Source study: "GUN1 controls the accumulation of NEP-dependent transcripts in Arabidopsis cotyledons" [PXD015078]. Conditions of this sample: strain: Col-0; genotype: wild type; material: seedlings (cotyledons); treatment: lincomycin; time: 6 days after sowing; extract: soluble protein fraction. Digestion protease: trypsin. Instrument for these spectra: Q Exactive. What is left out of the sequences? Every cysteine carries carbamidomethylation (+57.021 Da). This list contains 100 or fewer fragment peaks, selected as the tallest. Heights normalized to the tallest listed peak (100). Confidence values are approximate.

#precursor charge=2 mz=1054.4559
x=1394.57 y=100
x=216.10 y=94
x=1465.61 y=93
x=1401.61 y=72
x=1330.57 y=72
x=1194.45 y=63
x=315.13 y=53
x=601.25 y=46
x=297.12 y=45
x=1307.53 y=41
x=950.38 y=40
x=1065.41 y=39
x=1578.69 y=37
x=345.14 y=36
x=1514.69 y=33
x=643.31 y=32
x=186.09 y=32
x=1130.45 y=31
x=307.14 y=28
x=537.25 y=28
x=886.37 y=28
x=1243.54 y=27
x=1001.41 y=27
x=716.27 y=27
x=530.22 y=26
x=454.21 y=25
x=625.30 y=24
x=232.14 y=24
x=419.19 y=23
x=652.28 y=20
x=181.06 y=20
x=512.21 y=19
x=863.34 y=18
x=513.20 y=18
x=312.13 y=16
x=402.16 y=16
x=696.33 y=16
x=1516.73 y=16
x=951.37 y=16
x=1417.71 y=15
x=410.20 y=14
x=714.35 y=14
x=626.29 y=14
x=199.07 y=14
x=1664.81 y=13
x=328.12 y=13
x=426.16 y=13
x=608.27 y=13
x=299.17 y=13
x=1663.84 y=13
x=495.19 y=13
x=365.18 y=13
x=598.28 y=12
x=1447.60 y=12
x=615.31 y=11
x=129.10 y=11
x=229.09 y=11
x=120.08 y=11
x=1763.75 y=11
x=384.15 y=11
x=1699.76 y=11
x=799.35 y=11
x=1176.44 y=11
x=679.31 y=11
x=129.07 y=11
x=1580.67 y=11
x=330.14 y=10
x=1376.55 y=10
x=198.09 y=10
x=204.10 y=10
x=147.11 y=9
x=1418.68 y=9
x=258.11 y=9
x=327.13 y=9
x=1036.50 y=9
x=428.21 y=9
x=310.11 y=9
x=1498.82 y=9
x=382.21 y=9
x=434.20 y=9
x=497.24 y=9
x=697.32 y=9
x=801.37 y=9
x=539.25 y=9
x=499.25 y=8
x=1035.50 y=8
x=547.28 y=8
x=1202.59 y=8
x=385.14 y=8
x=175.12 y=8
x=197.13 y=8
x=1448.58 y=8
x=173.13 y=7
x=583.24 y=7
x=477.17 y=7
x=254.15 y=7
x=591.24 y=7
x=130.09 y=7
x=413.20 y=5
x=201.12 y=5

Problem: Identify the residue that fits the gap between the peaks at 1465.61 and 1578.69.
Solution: The distance between the peaks is 113.08, which fits the residue mass of leucine or isoleucine (L/I), 113.08.

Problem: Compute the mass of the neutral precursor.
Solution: By the relation M = (m/z − 1.00728) × 2, M is 2106.897 Da.

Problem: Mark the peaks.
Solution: 147.11 -> y1 +K, 307.14 -> y2 +C, 454.21 -> y3 +F, 601.25 -> y4 +M(+15.99), 716.27 -> y5 +D, 863.34 -> y6 +F, 950.38 -> y7 +S, 1065.41 -> y8 +D, 1194.45 -> y9 +E, 1307.53 -> y10 +L, 1394.57 -> y11 +S, 1465.61 -> y12 +A, 1578.69 -> y13 +L, 1763.75 -> y15 +GQ, 216.10 -> b2 +SQ, 345.14 -> b3 +E, 402.16 -> b4 +G, 530.22 -> b5 +Q, 643.31 -> b6 +L, 714.35 -> b7 +A, 801.37 -> b8 +S, 129.10 -> y1-18, 130.09 -> y1-17, 537.25 -> y4-64, 583.24 -> y4-18, 652.28 -> y5-64, 799.35 -> y6-64, 1001.41 -> y8-64, 1130.45 -> y9-64, 1176.44 -> y9-18, 1243.54 -> y10-64, 1330.57 -> y11-64, 1376.55 -> y11-18, 1401.61 -> y12-64, 1447.60 -> y12-18, 1448.58 -> y12-17, 1514.69 -> y13-64, 198.09 -> b2-18, 199.07 -> b2-17, 327.13 -> b3-18, 328.12 -> b3-17, 384.15 -> b4-18, 385.14 -> b4-17, 512.21 -> b5-18, 513.20 -> b5-17, 625.30 -> b6-18, 696.33 -> b7-18, 697.32 -> b7-17, 615.31 -> a6, 173.13 -> int(SL-28), 186.09 -> int(GQ), 201.12 -> int(SL), 258.11 -> int(QE), 297.12 -> int(QEG-18), 299.17 -> int(GQL), 315.13 -> int(QEG), 428.21 -> int(EGQL), 120.08 -> imm F

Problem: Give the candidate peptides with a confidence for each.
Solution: SQEGQLASLEDSFDM(+15.99)FCK, near certain

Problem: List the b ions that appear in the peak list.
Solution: b2, b3, b4, b5, b6, b7 and b8.

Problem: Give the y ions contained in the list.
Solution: y1, y2, y3, y4, y5, y6, y7, y8, y9, y10, y11, y12, y13 and y15.